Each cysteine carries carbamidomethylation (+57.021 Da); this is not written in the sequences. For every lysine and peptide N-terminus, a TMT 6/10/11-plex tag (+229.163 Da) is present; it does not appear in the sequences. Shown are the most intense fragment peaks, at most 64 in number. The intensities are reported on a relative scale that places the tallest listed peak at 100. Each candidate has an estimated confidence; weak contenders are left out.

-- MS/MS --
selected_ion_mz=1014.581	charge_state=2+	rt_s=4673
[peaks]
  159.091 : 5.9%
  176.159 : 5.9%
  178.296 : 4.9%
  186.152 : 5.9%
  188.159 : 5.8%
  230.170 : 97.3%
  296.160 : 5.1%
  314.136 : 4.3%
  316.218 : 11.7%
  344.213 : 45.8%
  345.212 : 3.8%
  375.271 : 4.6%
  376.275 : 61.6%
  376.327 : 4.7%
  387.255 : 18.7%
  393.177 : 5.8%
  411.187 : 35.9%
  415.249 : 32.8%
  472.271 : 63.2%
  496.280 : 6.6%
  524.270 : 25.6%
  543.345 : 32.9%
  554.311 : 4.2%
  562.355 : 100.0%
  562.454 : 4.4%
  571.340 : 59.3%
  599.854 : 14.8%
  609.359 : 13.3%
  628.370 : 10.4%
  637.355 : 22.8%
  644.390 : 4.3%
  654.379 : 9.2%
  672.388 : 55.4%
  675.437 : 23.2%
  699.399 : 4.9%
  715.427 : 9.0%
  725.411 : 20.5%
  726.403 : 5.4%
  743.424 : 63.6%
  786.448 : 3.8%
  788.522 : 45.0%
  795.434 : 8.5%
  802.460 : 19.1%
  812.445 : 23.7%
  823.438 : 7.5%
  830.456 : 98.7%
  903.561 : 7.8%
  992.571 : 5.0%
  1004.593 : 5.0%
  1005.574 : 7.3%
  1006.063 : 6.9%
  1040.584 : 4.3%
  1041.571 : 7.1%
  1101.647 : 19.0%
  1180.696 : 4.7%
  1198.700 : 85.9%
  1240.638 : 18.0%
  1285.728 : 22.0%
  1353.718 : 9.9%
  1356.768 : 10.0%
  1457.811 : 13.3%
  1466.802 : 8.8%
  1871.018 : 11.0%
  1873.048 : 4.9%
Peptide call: NAGVTASPPTDLIWK
Estimated probability: 99%
Mods: only the fixed ones
Molecular formula: C87[13C]8H152N20[15N]2O26
Monoisotopic mass: 2027.1457 Da
Cleavages seen: 13 of 14
Observed mass: 2027.147 Da
Peptide ends: one end was not made by the enzyme
Order taken from the database: T10-D11
Explained peaks:
y2 562.355
b7 830.456
tag ion 230.170
y8 1198.700
b6 743.424
b3 472.271
y1 376.275
b4 571.340
b5 672.388
b1 344.213
y4 788.522
int PPTD 411.187
a4 543.345
b2 415.249
int PPTDL 524.270
b7-H2O 812.445
y3 675.437
int PPTDLI 637.355
y9 1285.728
b6-H2O 725.411
a7 802.460
y7 1101.647
a2 387.255
b11 1240.638
y8(2+) 599.854
y11 1457.811
a1 316.218
y10 1356.768
b12 1353.718
b5-H2O 654.379
a6 715.427
b13 1466.802
precursor-H2O(2+) 1005.574
precursor-NH3(2+) 1006.063
W immonium 159.091
b6-NH3 726.403
int PPT 296.160
y6 1004.593
y8-H2O 1180.696
int PTD 314.136
a5 644.390
b4-NH3 554.311

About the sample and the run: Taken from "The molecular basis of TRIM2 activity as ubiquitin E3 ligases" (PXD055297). The study covers Homo sapiens and Mus musculus. Protein cleavage by trypsin. The spectra were recorded with HCD fragmentation.